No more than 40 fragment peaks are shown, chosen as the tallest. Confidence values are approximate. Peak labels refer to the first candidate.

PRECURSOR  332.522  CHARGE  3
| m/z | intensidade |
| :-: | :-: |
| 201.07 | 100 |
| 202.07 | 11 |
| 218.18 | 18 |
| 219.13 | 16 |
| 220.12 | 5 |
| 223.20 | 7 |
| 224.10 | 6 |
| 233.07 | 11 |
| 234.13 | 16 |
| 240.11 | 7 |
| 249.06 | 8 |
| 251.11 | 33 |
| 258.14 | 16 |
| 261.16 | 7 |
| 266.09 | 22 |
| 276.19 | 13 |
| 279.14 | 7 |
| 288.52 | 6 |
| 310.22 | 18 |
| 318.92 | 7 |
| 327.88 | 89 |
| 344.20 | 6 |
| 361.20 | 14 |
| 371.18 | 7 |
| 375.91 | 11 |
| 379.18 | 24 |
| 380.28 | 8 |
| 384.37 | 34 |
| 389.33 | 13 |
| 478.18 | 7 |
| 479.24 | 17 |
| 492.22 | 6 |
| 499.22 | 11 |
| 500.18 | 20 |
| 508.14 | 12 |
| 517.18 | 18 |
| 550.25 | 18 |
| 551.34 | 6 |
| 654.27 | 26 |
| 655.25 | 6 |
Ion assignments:
mz,ion
201.07,a2+
240.11,b4++
258.14,y2-H2O+
276.19,y2+
327.88,y5++
361.20,b6++
371.18,y3-H2O+
384.37,y6++
389.33,y3+
479.24,b4+
517.18,y4+
654.27,y5+
655.25,y5+ 13C
Putative peptide: DLIHQLEK - 0.99
Formula: C44H74N12O14
Monoisotopic mass: 994.5447 Da
Bond coverage: 5 of 7
Species: Bacillus subtilis
Precursor neutral mass: 994.544 Da
Residues whose order the peaks leave open: D1-L2, E7-K8

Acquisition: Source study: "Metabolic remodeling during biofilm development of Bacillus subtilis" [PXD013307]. This sample is of Bacillus subtilis subsp. subtilis NCIB 3610 = ATCC 6051 = DSM 10 origin. Experimental condition: strain: NCIB 3610; material: pellicle biofilm cells; time: 28 h. Proteins were subjected to digestion with trypsin. Frag. method: HCD. Fragment tolerance: 0.5 m/z.